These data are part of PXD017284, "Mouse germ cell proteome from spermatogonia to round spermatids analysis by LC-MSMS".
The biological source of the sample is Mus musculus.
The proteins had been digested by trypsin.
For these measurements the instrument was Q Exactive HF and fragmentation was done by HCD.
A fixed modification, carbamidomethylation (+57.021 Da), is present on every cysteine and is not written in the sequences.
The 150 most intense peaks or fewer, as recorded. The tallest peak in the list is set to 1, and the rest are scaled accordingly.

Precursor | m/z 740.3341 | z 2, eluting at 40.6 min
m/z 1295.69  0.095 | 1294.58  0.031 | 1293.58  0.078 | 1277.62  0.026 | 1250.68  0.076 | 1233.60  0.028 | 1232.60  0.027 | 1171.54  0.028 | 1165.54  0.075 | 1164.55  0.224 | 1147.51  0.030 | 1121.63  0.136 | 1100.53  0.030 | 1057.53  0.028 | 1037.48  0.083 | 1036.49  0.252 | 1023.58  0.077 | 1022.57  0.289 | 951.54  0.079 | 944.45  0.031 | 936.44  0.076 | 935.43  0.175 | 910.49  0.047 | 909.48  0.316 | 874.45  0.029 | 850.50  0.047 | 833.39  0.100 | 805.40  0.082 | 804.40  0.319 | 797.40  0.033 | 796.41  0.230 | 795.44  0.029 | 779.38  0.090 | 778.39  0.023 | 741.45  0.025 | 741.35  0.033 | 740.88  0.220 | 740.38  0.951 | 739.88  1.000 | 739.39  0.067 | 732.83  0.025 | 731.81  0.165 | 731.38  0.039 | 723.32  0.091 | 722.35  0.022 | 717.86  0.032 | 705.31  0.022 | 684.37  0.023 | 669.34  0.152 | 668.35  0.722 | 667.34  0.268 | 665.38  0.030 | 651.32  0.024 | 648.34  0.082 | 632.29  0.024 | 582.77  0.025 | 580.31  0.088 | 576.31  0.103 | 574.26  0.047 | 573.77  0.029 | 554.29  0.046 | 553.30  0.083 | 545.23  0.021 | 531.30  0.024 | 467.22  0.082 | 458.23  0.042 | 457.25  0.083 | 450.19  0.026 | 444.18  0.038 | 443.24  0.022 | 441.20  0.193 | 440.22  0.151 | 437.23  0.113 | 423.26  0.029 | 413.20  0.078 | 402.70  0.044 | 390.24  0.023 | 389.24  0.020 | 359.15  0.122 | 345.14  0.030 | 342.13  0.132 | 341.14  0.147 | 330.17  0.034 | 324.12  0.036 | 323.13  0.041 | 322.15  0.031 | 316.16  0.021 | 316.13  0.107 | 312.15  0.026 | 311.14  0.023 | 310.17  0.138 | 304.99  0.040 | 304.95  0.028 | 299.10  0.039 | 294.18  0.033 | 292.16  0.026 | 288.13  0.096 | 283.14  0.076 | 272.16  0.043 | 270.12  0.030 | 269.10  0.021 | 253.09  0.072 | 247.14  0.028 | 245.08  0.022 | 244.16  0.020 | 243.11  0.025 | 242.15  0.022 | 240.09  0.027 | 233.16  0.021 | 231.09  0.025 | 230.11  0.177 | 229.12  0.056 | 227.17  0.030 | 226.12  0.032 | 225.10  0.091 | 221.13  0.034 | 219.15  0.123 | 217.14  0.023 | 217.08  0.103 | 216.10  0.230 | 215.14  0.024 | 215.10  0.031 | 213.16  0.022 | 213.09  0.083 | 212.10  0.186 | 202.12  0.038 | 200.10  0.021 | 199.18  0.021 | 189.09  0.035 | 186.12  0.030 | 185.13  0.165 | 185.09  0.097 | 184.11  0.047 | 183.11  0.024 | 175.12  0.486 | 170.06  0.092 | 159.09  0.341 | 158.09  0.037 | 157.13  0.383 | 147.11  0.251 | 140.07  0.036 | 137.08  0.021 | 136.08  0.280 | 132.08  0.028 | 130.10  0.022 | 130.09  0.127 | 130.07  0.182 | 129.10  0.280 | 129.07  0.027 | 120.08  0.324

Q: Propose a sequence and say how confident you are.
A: WEQTMHSIYER, 99%

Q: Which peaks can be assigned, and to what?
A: 175.12 y(1), 467.22 y(3), 580.31 y(4), 667.34 y(5), 804.40 y(6), 402.70 y(6) 2+, 935.43 y(7), 1036.49 y(8), 1164.55 y(9), 582.77 y(9) 2+, 1293.58 y(10), 316.13 b(2), 444.18 b(3), 545.23 b(4), 158.09 y(1)-NH3, 450.19 y(3)-NH3, 1147.51 y(9)-NH3, 573.77 y(9)-H2O 2+, 574.26 y(9)-NH3 2+, 288.13 a(2), 731.81 prec-NH3 2+, 136.08 Imm-Y, 159.09 Imm-W, 137.08 Imm-Y isotope, 805.40 y(6) isotope, 936.44 y(7) isotope, 1037.48 y(8) isotope, 1294.58 y(10) isotope
Likely also present: QTEVLLQPNPNAR, charge 2, m/z 740.40; its peaks: 230.11 b(2), 359.15 b(3), 457.25 y(4), 458.23 b(4), 668.35 y(6), 796.41 y(7), 909.48 y(8), 1022.57 y(9), 1121.63 y(10), 1250.68 y(11)